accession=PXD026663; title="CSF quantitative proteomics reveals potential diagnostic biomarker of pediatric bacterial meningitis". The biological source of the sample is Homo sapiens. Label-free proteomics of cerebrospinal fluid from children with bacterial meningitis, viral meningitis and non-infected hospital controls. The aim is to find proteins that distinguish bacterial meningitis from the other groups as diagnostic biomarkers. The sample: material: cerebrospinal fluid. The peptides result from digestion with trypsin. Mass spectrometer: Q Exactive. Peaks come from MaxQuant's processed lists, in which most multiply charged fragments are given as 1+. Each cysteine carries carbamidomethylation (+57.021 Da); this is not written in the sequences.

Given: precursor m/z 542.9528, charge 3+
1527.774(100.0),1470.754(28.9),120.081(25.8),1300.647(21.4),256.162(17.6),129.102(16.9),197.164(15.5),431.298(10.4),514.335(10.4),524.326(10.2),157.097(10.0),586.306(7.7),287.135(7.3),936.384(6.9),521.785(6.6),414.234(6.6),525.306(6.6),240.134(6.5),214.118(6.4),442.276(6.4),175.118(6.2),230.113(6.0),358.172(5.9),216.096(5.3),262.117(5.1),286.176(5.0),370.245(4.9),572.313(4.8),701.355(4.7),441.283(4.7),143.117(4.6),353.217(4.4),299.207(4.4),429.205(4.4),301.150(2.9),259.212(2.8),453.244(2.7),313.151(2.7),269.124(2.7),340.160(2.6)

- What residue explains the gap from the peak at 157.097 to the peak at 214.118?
  The interval measures 57.021 and matches glycine (G), residue mass 57.021.

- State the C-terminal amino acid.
  Residue: arginine (R).

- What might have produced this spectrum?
  VGGLEEERESVGPLR
How sure: confident
Next best: n/a

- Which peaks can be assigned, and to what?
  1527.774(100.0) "y14+",1470.754(28.9) "y13+",120.081(25.8) "?",1300.647(21.4) "y11+",256.162(17.6) "?",129.102(16.9) "a2+",197.164(15.5) "?",431.298(10.4) "?",514.335(10.4) "?",524.326(10.2) "?",157.097(10.0) "b2+",586.306(7.7) "y10++",287.135(7.3) "?",936.384(6.9) "?",521.785(6.6) "y9++",414.234(6.6) "?",525.306(6.6) "?",240.134(6.5) "?",214.118(6.4) "b3+",442.276(6.4) "y4+",175.118(6.2) "y1+",230.113(6.0) "?",358.172(5.9) "?",216.096(5.3) "?",262.117(5.1) "?",286.176(5.0) "?",370.245(4.9) "?",572.313(4.8) "?",701.355(4.7) "?",441.283(4.7) "?",143.117(4.6) "?",353.217(4.4) "?",299.207(4.4) "?",429.205(4.4) "?",301.150(2.9) "?",259.212(2.8) "?",453.244(2.7) "?",313.151(2.7) "?",269.124(2.7) "?",340.160(2.6) "?"

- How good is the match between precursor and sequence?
  With a calculated m/z of 542.9530, the error comes to -0.4 ppm.

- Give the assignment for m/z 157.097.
  The peak at m/z 157.097 is the ion b2+, which here means the first 2 residues (VG), charge 1+.